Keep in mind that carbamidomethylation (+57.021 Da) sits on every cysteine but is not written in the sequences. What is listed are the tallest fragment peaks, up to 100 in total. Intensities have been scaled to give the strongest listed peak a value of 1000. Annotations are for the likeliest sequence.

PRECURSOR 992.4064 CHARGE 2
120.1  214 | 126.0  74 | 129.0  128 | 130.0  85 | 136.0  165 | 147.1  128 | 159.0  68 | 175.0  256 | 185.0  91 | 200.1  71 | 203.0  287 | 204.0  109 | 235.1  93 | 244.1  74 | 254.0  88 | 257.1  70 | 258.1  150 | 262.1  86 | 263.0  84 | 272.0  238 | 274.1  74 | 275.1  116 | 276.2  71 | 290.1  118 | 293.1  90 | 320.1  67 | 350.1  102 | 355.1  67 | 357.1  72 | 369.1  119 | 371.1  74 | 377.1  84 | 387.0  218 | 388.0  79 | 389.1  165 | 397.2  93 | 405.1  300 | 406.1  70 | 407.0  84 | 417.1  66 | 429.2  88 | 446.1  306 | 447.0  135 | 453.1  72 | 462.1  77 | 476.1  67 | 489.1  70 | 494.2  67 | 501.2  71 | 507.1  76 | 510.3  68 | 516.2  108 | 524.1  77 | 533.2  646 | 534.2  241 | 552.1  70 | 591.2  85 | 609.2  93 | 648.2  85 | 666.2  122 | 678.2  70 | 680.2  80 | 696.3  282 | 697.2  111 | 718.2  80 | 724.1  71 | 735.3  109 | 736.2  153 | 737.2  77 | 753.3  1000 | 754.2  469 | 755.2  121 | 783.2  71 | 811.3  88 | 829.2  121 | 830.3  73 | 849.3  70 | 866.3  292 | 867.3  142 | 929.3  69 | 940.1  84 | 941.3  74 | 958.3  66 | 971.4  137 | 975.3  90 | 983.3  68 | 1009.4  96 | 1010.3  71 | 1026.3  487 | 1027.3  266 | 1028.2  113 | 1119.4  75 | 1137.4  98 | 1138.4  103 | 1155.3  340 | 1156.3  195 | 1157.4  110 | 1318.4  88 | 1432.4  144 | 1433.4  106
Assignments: imm. F at 120.1, y1-H2O at 129.0, imm. Y at 136.0, y1 at 147.1, a2 at 175.0, b2-H2O at 185.0, b2 at 203.0, y2-H2O at 257.1, y2-NH3 at 258.1, a3 at 262.1, b3-H2O at 272.0, y2 at 275.1, b3 at 290.1, y3-H2O at 371.1, a4 at 377.1, b4-H2O at 387.0, y3 at 389.1, b4 at 405.1, b4 M+1 at 406.1, y4-NH3 at 429.2, y4 at 446.1, y5-NH3 at 516.2, a5 at 524.1, y5 at 533.2, b5 at 552.1, b6-H2O at 591.2, b6 at 609.2, b7-H2O at 648.2, b7 at 666.2, y6-H2O at 678.2, y6 at 696.3, y6 M+1 at 697.2, y7-H2O at 735.3, y7-NH3 at 736.2, y7-NH3 M+1 at 737.2, y7 at 753.3, y7 M+1 at 754.2, b8-H2O at 811.3, b8 at 829.2, b8 M+1 at 830.3, y8-NH3 at 849.3, y8 at 866.3, y8 M+1 at 867.3, b9 at 958.3, p-H2O²⁺ at 983.3, y9-NH3 at 1009.4, y9-NH3 M+1 at 1010.3, y9 at 1026.3, y9 M+1 at 1027.3, y10-H2O at 1137.4, y10-NH3 at 1138.4, y10 at 1155.3, y10 M+1 at 1156.3, y11 at 1318.4, y13 at 1432.4
Possible identities:
1) DSSDFGGYECIGYSGNQK [99%]
Mods: only the fixed ones | Calculated mass: 1982.7952 Da | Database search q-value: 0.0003 | Neutral mass: 1982.798 Da | Stretches of unproven order: D1-S2

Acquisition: The specimen is from Exaiptasia diaphana. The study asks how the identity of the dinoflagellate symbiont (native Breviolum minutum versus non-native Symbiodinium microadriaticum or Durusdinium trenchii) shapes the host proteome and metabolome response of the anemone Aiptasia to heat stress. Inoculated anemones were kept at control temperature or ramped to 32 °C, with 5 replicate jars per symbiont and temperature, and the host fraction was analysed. Recorded for this sample: material: host tissue fraction (symbionts removed). Cleaved with trypsin. Run on Orbitrap Fusion Lumos, fragmented with HCD. MS2 resolution: low (0.5 m/z tolerance).